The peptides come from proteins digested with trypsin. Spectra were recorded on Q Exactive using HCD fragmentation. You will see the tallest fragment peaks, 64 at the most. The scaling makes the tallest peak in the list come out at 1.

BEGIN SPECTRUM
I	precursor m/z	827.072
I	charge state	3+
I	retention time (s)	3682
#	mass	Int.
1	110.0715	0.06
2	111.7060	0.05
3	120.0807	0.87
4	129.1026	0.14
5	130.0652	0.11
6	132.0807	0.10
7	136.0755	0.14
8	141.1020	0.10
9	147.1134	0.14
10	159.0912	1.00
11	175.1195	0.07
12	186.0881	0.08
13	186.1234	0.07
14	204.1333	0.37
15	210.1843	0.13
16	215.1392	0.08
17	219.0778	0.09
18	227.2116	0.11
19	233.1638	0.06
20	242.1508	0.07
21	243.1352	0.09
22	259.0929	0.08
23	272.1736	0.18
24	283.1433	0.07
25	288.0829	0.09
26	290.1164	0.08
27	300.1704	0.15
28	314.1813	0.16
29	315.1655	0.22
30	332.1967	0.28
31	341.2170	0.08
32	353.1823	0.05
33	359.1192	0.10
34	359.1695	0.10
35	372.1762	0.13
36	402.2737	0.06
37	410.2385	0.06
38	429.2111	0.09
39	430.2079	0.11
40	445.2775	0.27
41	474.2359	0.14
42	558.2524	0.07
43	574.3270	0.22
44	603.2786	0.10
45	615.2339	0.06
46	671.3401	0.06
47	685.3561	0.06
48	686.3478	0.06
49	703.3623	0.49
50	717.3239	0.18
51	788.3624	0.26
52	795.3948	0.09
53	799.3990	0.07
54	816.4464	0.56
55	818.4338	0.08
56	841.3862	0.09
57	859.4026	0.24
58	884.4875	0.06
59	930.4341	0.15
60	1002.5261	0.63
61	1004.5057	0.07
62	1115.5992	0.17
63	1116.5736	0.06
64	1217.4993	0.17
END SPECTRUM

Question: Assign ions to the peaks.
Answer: 120.08 (imm. F), 129.10 (y1-H2O), 147.11 (y1), 159.09 (imm. W), 186.09 (internal-QG), 186.12 (y2-H2O), 204.13 (y2), 215.14 (internal-LE-CO), 219.08 (internal-AM[Oxidation]), 242.15 (internal-LQ), 243.14 (internal-LE), 259.09 (internal-EE), 272.17 (internal-LW-CO), 288.08 (internal-GDD), 290.12 (internal-AM[Oxidation]A), 300.17 (internal-LW), 314.18 (y3-H2O), 315.17 (y3-NH3), 332.20 (y3), 359.12 (internal-AGDD), 372.18 (internal-LEE), 410.24 (b5-CH4SO), 429.21 (internal-WLE), 445.28 (y4), 474.24 (b5), 558.25 (internal-WLEE), 574.33 (y5), 603.28 (b6), 685.36 (y6-H2O), 686.35 (y6-NH3), 703.36 (y6), 717.32 (b8), 788.36 (b9), 795.39 (b10-CH4SO), 816.45 (y7), 841.39 (b10-H2O), 859.40 (b10), 930.43 (b11), 1002.53 (y8), 1115.60 (y9), 1217.50 (b14)

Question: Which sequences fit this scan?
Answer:
  LAM[Oxidation]AAEGGAAAGDDFLWLEELQGK [very likely]

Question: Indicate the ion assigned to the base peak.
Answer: m/z: 159.0912 | Ion: imm. W | Description: the immonium ion of tryptophan